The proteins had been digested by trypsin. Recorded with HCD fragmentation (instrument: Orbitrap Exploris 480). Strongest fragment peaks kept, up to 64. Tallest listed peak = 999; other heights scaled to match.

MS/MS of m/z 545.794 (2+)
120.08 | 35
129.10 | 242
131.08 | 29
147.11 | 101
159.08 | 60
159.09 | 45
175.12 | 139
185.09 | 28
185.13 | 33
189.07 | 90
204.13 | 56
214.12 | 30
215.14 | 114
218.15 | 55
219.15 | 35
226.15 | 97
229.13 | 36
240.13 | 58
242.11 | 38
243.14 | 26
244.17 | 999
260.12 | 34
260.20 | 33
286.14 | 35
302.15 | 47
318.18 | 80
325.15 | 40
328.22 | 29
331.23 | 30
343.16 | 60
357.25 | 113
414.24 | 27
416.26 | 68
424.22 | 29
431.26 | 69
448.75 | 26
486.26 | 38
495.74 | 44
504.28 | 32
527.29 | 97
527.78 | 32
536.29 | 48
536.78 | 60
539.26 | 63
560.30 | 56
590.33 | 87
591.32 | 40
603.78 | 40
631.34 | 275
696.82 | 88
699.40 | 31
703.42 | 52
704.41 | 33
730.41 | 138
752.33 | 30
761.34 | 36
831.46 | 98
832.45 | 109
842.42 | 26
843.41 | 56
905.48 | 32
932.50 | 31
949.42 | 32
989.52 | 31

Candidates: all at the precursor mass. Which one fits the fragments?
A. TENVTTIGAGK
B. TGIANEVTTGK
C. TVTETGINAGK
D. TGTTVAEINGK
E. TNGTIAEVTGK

Candidate D.

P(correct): 0.99
Peak labels: 147.11 = y1, 204.13 = y2, 318.18 = y3, 431.26 = y4, 560.30 = y5, 631.34 = y6, 730.41 = y7, 831.46 = y8, 932.50 = y9, 989.52 = y10, 159.08 = b2, 260.12 = b3, 129.10 = y1-H2O, 414.24 = y4-NH3, 486.26 = y10-H2O²⁺, 242.11 = b3-H2O, 343.16 = b4-H2O, 131.08 = a2, 536.78 = p-H2O²⁺